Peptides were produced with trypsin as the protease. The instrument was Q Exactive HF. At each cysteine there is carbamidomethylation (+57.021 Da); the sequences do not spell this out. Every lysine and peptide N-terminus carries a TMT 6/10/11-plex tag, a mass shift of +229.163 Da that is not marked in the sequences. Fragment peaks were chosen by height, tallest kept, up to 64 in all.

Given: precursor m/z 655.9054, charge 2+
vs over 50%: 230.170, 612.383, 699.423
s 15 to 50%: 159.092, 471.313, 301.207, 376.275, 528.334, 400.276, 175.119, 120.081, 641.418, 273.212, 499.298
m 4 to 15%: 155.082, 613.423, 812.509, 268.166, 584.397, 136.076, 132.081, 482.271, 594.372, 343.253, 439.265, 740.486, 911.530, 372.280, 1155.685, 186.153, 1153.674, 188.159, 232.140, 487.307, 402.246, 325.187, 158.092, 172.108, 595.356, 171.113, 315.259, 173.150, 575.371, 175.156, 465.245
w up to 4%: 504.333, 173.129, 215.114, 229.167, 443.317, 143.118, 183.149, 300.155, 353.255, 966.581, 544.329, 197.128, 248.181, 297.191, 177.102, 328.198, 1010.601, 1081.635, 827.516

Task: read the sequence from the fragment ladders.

Neutral precursor mass: 1309.796 Da, from m/z 655.9054 at charge 2+.

Start at 19.018 (water plus a proton) and follow the y series from the C-terminus:
y1 175.119: +156.101 = R
y2 232.140: +57.021 = G
y4 402.246: +170.106 = a mass that would fit A + V, or G + L/I
y5 499.298: +97.052 = P
y6 612.383: +113.085 = L/I
y(n) 911.530: +299.147 = a mass that would fit L/I + W
y(n) 1010.601: +99.071 = V
Last y -> MH+ (whole peptide): 300.20 = A with the terminal +229.16

b series, reading in from the N-terminus, initial value a proton (1.007):
b1 301.207: +300.200 = A with the terminal +229.16
b2 400.276: +99.069 = V
b3 471.313: +71.037 = A
b4 584.397: +113.084 = L/I
b5 699.423: +115.026 = D
b6 812.509: +113.086 = L/I
b8 966.581: +154.072 = a mass that would fit G + P
The gap from the last b ion to the whole peptide (MH+, less water) is 326.21, which corresponds to a stretch of undetermined residues

b 966.581 plus y 402.246 differs from the neutral mass plus two protons by 57.02 = G
b 966.581 plus y 232.140 differs from the neutral mass plus two protons by 113.09 = L/I

AVAIDLPGLGR matches; calculated mass 1309.792 Da. The masses do not tell L from I, so that choice is not read from the ladders.

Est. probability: 99%
Labelled peaks:
  143.118 VA-28 internal
  155.082 PG internal
  158.092 y1-17
  171.113 VA internal
  175.119 y1
  215.114 y2-17
  230.170 intact tag
  232.140 y2
  268.166 LPG internal
  273.212 a1
  300.155 AID internal
  301.207 b1
  325.187 PGLG internal
  328.198 y3-17
  372.280 a2
  400.276 b2
  402.246 y4
  443.317 a3
  471.313 b3
  482.271 y5-17
  499.298 y5
  584.397 b4
  595.356 y6-17
  612.383 y6
  699.423 b5
  812.509 b6
  911.530 y9
  966.581 b8
  1010.601 y10